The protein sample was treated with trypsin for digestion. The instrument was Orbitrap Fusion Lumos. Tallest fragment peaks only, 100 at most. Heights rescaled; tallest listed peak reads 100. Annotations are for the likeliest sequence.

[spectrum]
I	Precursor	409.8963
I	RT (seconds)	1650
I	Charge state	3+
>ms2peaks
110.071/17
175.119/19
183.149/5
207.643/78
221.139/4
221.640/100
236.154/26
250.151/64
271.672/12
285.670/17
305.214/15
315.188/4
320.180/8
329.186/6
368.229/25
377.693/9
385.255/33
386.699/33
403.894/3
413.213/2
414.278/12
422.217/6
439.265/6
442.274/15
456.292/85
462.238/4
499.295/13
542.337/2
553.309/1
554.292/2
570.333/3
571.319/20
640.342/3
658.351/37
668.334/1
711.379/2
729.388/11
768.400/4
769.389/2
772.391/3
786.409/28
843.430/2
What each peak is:
imm. H 110.07
y1 175.12
b1^2 221.64
b2^2 250.15
b3^2 285.67
whole tag 305.21
b4-18^2 320.18
b4^2 329.19
y3-17 368.23
b5-18^2 377.69
y3 385.26
b5^2 386.70
prec-18^3 403.89
b6-18^2 413.21
a1 414.28
b6^2 422.22
y4-17 439.27
b1 442.27
y4 456.29
b2 499.30
a3 542.34
y5-18 553.31
y5-17 554.29
b3 570.33
y5 571.32
y6-18 640.34
y6 658.35
y7-18 711.38
y7 729.39
y8-18 768.40
y8-17 769.39
b5 772.39
y8 786.41
b6 843.43
Peptide call: [TMTpro]-HGASDAPLR
Certainty: secure
Chemical formula: C46[13C]7H87N15[15N]2O16
Calculated mass: 1226.6692 Da
Precursor error: -1.8 ppm
Matched intensity: 82%
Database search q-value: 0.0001
Measured neutral mass: 1226.667 Da